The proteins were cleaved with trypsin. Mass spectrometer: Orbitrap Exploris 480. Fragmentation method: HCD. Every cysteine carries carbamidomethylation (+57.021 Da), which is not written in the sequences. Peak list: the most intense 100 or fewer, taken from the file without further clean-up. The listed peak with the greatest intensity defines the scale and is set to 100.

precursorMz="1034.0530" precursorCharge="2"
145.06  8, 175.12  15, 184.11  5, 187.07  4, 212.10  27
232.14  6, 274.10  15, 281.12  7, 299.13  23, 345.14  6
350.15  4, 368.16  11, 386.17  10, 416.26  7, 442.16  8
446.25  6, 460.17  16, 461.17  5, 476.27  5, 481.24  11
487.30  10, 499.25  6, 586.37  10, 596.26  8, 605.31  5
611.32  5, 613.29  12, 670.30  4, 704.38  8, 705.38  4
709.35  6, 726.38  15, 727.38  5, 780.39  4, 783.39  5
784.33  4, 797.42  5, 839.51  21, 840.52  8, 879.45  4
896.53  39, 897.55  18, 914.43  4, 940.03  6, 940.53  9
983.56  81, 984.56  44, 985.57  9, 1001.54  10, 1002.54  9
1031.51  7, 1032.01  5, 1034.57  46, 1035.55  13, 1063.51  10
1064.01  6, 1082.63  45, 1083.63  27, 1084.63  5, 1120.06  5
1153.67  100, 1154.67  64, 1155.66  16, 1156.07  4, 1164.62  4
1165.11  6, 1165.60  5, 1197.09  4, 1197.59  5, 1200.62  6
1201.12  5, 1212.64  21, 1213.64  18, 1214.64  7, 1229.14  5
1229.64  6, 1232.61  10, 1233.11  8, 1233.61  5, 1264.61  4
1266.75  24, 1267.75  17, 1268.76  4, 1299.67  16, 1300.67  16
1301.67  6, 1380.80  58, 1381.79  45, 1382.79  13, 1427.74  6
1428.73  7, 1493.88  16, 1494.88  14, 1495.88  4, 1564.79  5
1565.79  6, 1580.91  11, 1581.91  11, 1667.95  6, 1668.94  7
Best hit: GMPNSSINIAVSGPGVVAGAIR, confident, 99%
Theoretical neutral mass: 2066.0943 Da; Explained intensity: 62%; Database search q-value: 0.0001; Measured neutral mass: 2066.091 Da
Interpreted peaks: y1 at 175.12 | y4 at 416.26 | y5 at 487.30 | y6 at 586.37 | y9 at 839.51 | y10 at 896.53 | y11 at 983.56 | y12 at 1082.63 | y13 at 1153.67 | y14 at 1266.75 | y15 at 1380.80 | y16 at 1493.88 | y17 at 1580.91 | y18 at 1667.95 | y20++ at 940.03 | b9 at 914.43 | b8-NH3 at 784.33 | PN-CO internal at 184.11 | PN internal at 212.10 | PNS-H2O internal at 281.12 | PNS internal at 299.13 | PNSS internal at 386.17 | PNSSI internal at 499.25 | PNSSIN internal at 613.29 | y9 13C at 840.52 | y20++ 13C at 940.53 | y11 13C at 984.56 | y11 13C2 at 985.57 | y12 13C at 1083.63 | y12 13C2 at 1084.63 | y13 13C at 1154.67 | y14 13C at 1267.75 | y14 13C2 at 1268.76 | y15 13C at 1381.79 | y15 13C2 at 1382.79 | y16 13C at 1494.88 | y16 13C2 at 1495.88 | y17 13C at 1581.91 | y18 13C at 1668.94
Probably co-isolated: SGEADIAM(+15.99)AIGVEQM(+15.99)HQSPNPTVVEMIGR/3 at m/z 1033.82, with b2 at 145.06 | y2 at 232.14 | b3 at 274.10 | b4 at 345.14 | b5 at 460.17 | y4 at 476.27 | y5 at 605.31 | y6 at 704.38 | y9 at 1001.54 | y11 at 1212.64 | y12 at 1299.67 | y13 at 1427.74 | y14 at 1564.79